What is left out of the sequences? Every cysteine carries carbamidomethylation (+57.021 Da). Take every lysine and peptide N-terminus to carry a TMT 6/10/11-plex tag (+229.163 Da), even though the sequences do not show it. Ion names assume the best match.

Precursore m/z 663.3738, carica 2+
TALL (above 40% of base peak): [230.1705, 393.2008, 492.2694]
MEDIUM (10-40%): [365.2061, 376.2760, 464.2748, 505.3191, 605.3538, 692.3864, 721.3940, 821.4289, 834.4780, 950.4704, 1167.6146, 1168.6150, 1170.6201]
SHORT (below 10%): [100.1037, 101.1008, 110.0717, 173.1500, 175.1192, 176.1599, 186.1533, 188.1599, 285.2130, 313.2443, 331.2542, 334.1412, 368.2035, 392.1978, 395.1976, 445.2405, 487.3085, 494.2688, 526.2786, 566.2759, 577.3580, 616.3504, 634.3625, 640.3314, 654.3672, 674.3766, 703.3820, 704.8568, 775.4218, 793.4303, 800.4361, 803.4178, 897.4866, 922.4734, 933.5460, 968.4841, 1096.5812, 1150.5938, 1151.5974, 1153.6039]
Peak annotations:
- 230.1705: cleaved tag
- 393.2008: b1
- 492.2694: b2
- 376.2760: y1
- 605.3538: b3
- 464.2748: a2
- 721.3940: y4
- 505.3191: y2
- 834.4780: y5
- 821.4289: b5
- 692.3864: b4
- 365.2061: a1
- 950.4704: b6
- 933.5460: y6
- 634.3625: y3
- 577.3580: a3
- 803.4178: b5-H2O
- 793.4303: a5
- 654.3672: parent-H2O^2
- 487.3085: y2-H2O
- 616.3504: y3-H2O
- 922.4734: a6
- 674.3766: b4-H2O
- 703.3820: y4-H2O
Peptide candidates:
1. M[+31.9898]VISEEK 90%
Modified residues: dioxidation on M1
Chemical formula: C51[13C]8H102N10[15N]2O19S
Theoretical neutral mass: 1324.7314 Da
Precursor mass error: +1.2 ppm
Matched intensity: 74%
Cleavages seen: 6 of 6
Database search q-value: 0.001
Taxon: Mus musculus
Neutral mass: 1324.733 Da
Residues the ladder does not order: none

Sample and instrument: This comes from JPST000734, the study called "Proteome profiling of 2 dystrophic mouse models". Sampled organism(s): Mus musculus. The sample: strain: C57BL/6 background; material: tibialis anterior muscle; health: mixed: healthy and Duchenne muscular dystrophy models; time: 80 weeks of age; multiplexed genotypes: wild type, mdx, mdx52 (3 mice each); fraction: IEF fraction 58. Digest: trypsin. The measurements used Q Exactive as the mass spectrometer and HCD for fragmentation.